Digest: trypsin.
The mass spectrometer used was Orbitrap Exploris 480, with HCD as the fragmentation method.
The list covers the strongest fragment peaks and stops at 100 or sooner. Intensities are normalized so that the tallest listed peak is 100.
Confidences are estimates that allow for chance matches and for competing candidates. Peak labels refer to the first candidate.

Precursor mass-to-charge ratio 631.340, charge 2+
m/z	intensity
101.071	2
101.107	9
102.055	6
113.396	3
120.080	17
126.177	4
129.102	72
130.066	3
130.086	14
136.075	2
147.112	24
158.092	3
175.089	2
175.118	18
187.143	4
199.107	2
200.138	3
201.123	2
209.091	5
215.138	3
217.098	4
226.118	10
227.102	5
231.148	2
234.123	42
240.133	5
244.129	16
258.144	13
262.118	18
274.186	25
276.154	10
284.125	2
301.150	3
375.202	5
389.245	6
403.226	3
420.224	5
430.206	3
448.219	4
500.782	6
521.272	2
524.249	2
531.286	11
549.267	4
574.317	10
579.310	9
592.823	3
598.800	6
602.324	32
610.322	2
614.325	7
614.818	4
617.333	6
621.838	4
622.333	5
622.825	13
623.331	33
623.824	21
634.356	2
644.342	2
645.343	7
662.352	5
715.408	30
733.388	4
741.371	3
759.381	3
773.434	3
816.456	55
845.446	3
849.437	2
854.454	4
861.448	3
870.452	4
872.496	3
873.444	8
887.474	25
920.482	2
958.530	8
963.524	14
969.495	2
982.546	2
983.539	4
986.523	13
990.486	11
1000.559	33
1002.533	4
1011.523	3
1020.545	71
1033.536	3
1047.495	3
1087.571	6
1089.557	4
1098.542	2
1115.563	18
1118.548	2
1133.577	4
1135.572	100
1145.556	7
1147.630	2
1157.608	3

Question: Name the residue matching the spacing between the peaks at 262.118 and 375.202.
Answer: The observed gap, 113.084, agrees with the residue mass of leucine or isoleucine (L/I), 113.084.

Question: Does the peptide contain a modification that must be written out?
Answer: None.

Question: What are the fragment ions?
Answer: y1 +K = 147.112, y2 +E = 276.154, y5 +PML = 617.333, y6 +R = 773.434, y7 +N = 887.474, y8 +I = 1000.559, y8++ = 500.782, y9 +F = 1147.630, y9++ = 574.317, b2 +NF = 262.118, b3 +I = 375.202, b5 +NR = 645.343, b7 +PM = 873.444, b8 +L = 986.523, b9 +E = 1115.563, y1-H2O = 129.102, y1-NH3 = 130.086, y2-H2O = 258.144, y7-NH3 = 870.452, y8-H2O = 982.546, y8-NH3 = 983.539, b8-NH3 = 969.495, b9-NH3 = 1098.542, a2 = 234.123, a7 = 845.446, a8 = 958.530, a9 = 1087.571, precursor-H2O++ = 622.333, precursor-NH3++ = 622.825, imm(K) = 101.107, imm(E) = 102.055, imm(F) = 120.080

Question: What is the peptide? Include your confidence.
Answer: NFINRPMLEK (very strong)
Another precursor seems to contribute: KDGFTLAQEVR, charge 2, m/z 632.34; its peaks: y1 = 175.118, b2 = 244.129, y2 = 274.186, b3 = 301.150, y3 = 403.226, b4 = 448.219, y4 = 531.286, b5 = 549.267, y5 = 602.324, b6 = 662.352, y6 = 715.408, b7 = 733.388, y7 = 816.456, b8 = 861.448, y8 = 963.524, b9 = 990.486, y9 = 1020.545, b10 = 1089.557, y10 = 1135.572